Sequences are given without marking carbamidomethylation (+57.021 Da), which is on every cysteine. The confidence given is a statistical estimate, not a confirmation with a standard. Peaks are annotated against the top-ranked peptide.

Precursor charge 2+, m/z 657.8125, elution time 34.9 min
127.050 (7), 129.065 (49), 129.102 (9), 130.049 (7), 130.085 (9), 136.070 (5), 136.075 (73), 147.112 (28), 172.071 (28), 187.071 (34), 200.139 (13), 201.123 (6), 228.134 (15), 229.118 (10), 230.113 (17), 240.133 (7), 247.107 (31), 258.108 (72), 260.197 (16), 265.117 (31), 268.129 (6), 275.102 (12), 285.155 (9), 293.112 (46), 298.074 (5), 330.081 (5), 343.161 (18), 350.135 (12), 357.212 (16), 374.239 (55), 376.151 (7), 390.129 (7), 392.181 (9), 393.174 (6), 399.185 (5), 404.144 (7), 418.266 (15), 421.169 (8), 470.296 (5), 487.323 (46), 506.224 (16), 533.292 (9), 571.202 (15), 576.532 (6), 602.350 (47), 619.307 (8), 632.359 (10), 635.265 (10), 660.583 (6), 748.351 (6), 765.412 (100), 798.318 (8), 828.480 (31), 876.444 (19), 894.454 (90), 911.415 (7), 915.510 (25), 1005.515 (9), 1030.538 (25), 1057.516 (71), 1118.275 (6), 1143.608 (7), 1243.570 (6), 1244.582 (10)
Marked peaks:
  147.112 y1+
  260.197 y2+
  374.239 y3+
  487.323 y4+
  602.350 y5+
  765.412 y6+
  894.454 y7+
  1057.516 y8+
  1243.570 y10+
  129.065 b2+
  258.108 b3+
  421.169 b4+
  129.102 y1-H2O+
  130.085 y1-NH3+
  357.212 y3-NH3+
  470.296 y4-NH3+
  876.444 y7-H2O+
  230.113 a3+
  393.174 a4+
  187.071 GE internal
  200.139 IN-CO internal
  201.123 DI-CO internal
  228.134 IN internal
  229.118 DI internal
  265.117 EY-CO internal
  275.102 EY-H2O internal
  293.112 EY internal
  343.161 DIN internal
  350.135 GEY internal
  392.181 YDI internal
  506.224 YDIN internal
  571.202 YEYD internal
  136.075 imm. Y
Likeliest peptide: AGEYEYDINIK 0.99
Mods: none; Monoisotopic mass: 1313.6139 Da; Share of listed intensity explained: 74%; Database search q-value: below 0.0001; Protein: Acriflavin resistance protein (Fjoh_1268, A5FKH7); Residues: 754-764; Protein's organism: Flavobacterium johnsoniae
Looks chimeric with: GNLDSPVVDGTLK, 2+, precursor 657.85. Ions: b2+ 172.071, b3+ 285.155, y4+ 418.266, y5+ 533.292, y6+ 632.359, y8+ 828.480, y9+ 915.510, y10+ 1030.538

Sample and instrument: Species sampled: Flavobacterium johnsoniae UW101. Recorded for this sample: strain: UW101; extract: SDS-PAGE gel bands, trypsin digest. The protein sample was treated with trypsin for digestion. The mass spectrometer used for acquisition was Orbitrap Fusion Lumos.